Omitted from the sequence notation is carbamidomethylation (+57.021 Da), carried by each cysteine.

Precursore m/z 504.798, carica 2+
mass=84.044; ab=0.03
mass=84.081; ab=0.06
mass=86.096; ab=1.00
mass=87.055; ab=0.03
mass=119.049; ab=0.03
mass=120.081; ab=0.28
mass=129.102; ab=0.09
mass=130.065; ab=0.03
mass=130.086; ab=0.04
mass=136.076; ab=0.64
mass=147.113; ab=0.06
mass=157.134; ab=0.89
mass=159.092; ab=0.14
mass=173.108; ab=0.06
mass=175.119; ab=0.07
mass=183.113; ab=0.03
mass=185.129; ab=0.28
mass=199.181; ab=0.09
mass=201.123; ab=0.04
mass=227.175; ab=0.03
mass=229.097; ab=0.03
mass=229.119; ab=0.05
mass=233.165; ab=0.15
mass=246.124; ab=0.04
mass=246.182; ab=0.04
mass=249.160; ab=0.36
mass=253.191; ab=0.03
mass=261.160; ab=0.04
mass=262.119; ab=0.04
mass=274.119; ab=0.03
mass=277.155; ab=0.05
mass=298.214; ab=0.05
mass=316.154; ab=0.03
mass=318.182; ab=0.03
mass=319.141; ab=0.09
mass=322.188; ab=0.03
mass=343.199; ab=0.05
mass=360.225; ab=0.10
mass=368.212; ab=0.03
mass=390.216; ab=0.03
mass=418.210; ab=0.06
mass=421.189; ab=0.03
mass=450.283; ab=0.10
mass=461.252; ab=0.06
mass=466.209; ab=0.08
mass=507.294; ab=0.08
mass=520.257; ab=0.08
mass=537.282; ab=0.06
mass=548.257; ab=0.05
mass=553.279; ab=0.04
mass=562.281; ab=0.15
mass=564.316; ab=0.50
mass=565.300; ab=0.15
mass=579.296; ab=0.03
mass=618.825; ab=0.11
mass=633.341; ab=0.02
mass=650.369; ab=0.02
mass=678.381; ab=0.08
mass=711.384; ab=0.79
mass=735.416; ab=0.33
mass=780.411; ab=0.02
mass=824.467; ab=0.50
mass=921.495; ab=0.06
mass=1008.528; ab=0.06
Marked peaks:
  147.11 y1 +K
  246.18 y2 +V
  360.23 y3 +N
  507.29 y4 +F
  564.32 y5 +G
  711.38 y6 +F
  824.47 y7 +I
  185.13 b2 +AI
  298.21 b3 +I
  129.10 y1-18
  130.09 y1-17
  343.20 y3-17
  157.13 a2
  199.18 int. II-28
  227.18 int. II
  233.17 int. IF-28
  261.16 int. IF
  262.12 int. FN
  318.18 int. IFG
  319.14 int. GFN
  418.21 int. GFNV
  466.21 int. FGFN
  84.08 K-17 immonium
  86.10 L/I immonium
  87.06 N immonium
  120.08 F immonium
Peptide: AIIFGFNVK
Confidence: firm, 99%
Mods: none
Elemental formula: C50H77N11O11
Calculated mass: 1007.5804 Da
Intensity explained: 63%
Backbone bonds with an ion: 7 of 8
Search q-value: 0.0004
Protein: Translation initiation factor IF-2, chloroplastic (KIW84_010146, A0A9D4YJ53)
Position in protein: 859-867
Protein's organism: Pisum sativum
Order not shown by the fragments: A1-I2

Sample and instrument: Species: Lathyrus oleraceus. The sample: material: chloroplast membrane fraction; extract: sucrose gradient membrane fraction, in-gel tryptic digest. enzyme=trypsin. The instrument used was Orbitrap Eclipse.